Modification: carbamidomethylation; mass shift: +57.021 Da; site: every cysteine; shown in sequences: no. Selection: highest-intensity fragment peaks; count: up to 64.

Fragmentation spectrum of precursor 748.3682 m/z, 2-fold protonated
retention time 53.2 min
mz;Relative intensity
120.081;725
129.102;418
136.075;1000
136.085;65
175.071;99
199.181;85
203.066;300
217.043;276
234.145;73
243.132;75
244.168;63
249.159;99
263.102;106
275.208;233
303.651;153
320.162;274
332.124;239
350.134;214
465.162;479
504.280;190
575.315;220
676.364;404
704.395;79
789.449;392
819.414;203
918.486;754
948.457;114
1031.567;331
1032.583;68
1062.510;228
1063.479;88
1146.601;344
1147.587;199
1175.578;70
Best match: DSFDIELTAGGDKK, probability 0.99
Mods: none | Precursor mass error: +1.1 ppm | Source protein: Large ribosomal subunit protein bL12 (rplL, Q8DUG9) | Protein's organism: Streptococcus mutans | Precursor neutral mass: 1494.722 Da | Residues whose order the peaks leave open: D1-S2, G10-D12
Identified fragments: F immonium 120.081, y1-H2O 129.102, a2 175.071, b2 203.066, IE internal 243.132, FD internal 263.102, y2 275.208, b3-H2O 332.124, b3 350.134, b4 465.162, y5 504.280, y6 575.315, y7 676.364, y8 789.449, y9 918.486, y10 1031.567, y11 1146.601

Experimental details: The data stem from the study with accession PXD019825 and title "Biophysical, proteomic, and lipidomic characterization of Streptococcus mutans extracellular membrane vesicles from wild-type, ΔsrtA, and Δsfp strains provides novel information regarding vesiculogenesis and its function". Sample origin: Streptococcus mutans serotype C. The sample: material: cytoplasmic membrane; medium: Terleckyj defined medium; genotype: sfp deletion. The sample was digested using trypsin. Instrument used: Q Exactive HF.